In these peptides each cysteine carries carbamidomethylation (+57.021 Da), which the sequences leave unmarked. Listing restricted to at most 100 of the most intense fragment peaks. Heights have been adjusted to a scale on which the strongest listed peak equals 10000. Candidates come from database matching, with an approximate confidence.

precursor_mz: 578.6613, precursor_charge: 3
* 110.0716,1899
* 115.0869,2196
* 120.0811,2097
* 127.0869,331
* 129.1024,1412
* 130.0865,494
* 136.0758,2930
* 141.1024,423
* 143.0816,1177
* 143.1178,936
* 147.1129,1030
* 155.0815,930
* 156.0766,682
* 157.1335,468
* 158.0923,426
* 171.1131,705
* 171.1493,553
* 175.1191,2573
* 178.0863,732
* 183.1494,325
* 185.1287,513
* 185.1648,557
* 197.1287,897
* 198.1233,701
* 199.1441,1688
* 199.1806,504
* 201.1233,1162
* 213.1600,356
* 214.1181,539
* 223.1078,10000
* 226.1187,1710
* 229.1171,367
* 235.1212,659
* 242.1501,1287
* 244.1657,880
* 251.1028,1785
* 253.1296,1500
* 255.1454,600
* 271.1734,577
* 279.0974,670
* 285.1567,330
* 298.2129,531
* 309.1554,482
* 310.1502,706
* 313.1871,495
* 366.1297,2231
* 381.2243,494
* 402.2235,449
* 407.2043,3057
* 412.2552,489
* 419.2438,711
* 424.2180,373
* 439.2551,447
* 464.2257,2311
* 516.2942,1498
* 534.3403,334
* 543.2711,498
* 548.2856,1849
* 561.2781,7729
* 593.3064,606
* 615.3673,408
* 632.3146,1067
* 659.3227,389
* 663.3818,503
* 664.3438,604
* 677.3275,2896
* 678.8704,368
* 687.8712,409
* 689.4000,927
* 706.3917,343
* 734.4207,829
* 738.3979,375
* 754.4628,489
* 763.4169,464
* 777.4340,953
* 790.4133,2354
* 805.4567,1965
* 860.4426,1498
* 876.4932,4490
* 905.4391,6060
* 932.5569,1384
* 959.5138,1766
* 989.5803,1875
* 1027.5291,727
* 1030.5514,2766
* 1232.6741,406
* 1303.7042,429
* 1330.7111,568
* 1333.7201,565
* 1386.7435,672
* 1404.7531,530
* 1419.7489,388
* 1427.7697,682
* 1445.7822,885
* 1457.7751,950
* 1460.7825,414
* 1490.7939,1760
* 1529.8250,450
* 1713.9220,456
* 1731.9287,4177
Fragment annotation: 156.08 is y_1 | 253.13 is y_2 | 310.15 is y_3 | 407.20 is y_4 | 464.23 is y_5 | 561.28 is y_6 | 632.31 is y_7 | 213.16 is b_2 | 534.34 is b_5 | 663.38 is b_6 | 734.42 is b_7 | 805.46 is b_8 | 876.49 is b_9 | 989.58 is b_10 | 235.12 is y_2-H2O | 185.16 is a_2 | 214.12 is int(AAA) | 226.12 is int(APG) | 298.21 is int(LAL) | 309.16 is int(PGPG) | 110.07 is immonium H
Rank 1: VLALHEAAALLAPGPGPH
Estimated probability: 99%
Chemical formula: C80H128N22O21; Bond coverage: 14 of 17; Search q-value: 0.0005; From protein: Muscle-specific protein 300 kDa isoform X1 (LOC118265080, A0A9R0F4L3); Residues: 16840-16857; Measured neutral mass: 1732.962 Da; Peptide ends: one end was not made by the enzyme; Order not fixed by the main ion series: V1-L2, A3-H5

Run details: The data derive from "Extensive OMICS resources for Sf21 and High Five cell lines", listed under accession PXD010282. The study's record names Spodoptera frugiperda and Trichoplusia ni. Conditions of this sample: strain: Sf21; material: cells; extract: tryptic peptides, high pH reversed-phase prefractionated; method: MaxQuant Andromeda peak list, HCD FTMS. The peptides result from digestion with trypsin. Multiply charged fragments may be listed at their singly charged m/z, since the data were charge-deconvoluted.